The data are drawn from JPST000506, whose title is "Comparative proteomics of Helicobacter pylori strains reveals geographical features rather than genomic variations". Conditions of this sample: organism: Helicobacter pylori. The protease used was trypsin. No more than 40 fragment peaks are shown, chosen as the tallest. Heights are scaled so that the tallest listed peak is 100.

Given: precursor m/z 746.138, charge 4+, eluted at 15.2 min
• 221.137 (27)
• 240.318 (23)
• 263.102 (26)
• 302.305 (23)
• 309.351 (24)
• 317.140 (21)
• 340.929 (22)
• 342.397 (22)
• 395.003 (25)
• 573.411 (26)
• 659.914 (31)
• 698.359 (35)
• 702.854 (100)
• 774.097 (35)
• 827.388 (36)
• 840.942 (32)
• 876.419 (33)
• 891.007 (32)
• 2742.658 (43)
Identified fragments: 698.36 -> y5, 827.39 -> y6, 702.85 -> y11++, 840.94 -> y13++, 876.42 -> b7
Best candidate: YNLNLEEIQAIYLYITSLEHKEER
Reliability: 60%
Competing matches: other, 40%